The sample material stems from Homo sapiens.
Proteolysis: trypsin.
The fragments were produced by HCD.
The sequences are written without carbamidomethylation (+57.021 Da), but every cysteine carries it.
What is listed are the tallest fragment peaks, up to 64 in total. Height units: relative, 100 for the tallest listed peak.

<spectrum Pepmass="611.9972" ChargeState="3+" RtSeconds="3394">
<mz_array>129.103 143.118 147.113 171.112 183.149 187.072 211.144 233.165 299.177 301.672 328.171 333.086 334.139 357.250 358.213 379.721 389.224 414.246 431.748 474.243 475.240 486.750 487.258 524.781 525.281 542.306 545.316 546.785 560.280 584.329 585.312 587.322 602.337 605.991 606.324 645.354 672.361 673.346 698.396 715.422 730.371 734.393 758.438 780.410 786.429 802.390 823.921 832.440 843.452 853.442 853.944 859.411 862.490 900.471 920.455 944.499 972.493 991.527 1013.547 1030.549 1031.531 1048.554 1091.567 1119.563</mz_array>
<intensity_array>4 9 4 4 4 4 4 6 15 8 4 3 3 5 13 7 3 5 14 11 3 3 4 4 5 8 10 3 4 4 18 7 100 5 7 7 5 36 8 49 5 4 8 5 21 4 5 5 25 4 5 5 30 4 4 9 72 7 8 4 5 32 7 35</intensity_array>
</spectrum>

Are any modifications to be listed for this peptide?
No, none to report.

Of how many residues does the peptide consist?
Peptide length = 16 residues.

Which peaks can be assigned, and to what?
129.103  y(1)-H2O
143.118  a(2)
147.113  y(1)
171.112  b(2)
187.072  int. GE
301.672  y(5)(2+)
328.171  b(6)-H2O(2+)
334.139  int. GEF
358.213  y(6)(2+)
414.246  b(4)
431.748  y(7)(2+)
486.750  b(9)(2+)
524.781  y(9)(2+)
525.281  b(5)-NH3
542.306  b(5)
545.316  y(4)
560.280  b(10)(2+)
585.312  y(5)-NH3
602.337  y(5)
605.991  precursor-H2O(3+)
606.324  precursor-NH3(3+)
645.354  a(6)
673.346  b(6)
698.396  y(6)-NH3
715.422  y(6)
758.438  a(7)
780.410  b(14)(2+)
786.429  b(7)
823.921  y(14)-NH3(2+)
832.440  y(14)(2+)
843.452  b(8)
862.490  y(7)
944.499  a(9)
972.493  b(9)
991.527  y(8)
1030.549  y(9)-H2O
1031.531  y(9)-NH3
1048.554  y(9)
1091.567  a(10)
1119.563  b(10)

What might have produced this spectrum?
#1 GLSRQMIGEFLGNRQK: 99%